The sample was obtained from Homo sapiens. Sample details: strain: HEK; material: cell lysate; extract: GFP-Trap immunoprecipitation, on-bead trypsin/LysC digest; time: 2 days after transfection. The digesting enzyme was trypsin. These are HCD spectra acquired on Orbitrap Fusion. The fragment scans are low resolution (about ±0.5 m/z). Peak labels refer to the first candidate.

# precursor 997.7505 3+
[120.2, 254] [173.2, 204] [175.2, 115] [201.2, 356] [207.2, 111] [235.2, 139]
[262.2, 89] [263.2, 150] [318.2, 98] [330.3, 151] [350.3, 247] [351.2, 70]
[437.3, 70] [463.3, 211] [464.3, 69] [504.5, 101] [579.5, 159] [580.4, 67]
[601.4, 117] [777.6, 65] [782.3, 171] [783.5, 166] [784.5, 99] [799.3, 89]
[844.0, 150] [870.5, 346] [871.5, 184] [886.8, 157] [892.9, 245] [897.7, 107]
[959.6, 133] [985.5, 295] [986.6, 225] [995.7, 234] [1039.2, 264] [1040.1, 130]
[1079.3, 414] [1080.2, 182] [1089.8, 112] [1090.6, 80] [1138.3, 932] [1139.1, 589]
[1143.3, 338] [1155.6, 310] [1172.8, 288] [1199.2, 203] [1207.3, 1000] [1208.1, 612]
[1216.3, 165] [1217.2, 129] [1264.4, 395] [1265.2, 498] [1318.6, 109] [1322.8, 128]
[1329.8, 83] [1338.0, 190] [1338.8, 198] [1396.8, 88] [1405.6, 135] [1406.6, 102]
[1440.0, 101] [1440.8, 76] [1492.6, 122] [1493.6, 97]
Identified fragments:
* 120.2 = imm F
* 173.2 = a_2
* 175.2 = y_1
* 201.2 = b_2
* 262.2 = y_2
* 330.3 = b_3-H2O
* 463.3 = b_4
* 464.3 = b_4 isotope
* 579.5 = y_5
* 580.4 = y_5 isotope
* 601.4 = y_17+++
* 783.5 = y_7
* 784.5 = y_7 isotope
* 844.0 = y_16++ or y_24+++
* 870.5 = y_8
* 871.5 = y_8 isotope
* 985.5 = y_9
* 986.6 = y_9 isotope
* 995.7 = y_19++
* 1039.2 = y_20++
* 1089.8 = y_21++
* 1138.3 = y_22++
* 1155.6 = y_11
* 1172.8 = y_23-H3PO4++
* 1207.3 = b_23++
* 1216.3 = y_24-H3PO4++
* 1265.2 = y_24++
* 1318.6 = y_12
* 1322.8 = y_25++
* 1405.6 = y_13
* 1406.6 = y_13 isotope
* 1440.0 = y_27++
* 1492.6 = y_14
* 1493.6 = y_14 isotope
Proposed sequence: LSFDSS[+79.9663]PTSSTDGHSSYGLDSGFCTISR - 0.60; alternatively LSFDSSPTSS[+79.9663]TDGHSSYGLDSGFCTISR - 0.05; alternatively LSFDS[+79.9663]SPTSSTDGHSSYGLDSGFCTISR - 0.05; alternatively LSFDSSPT[+79.9663]SSTDGHSSYGLDSGFCTISR - 0.05
Observed mass: 2990.230 Da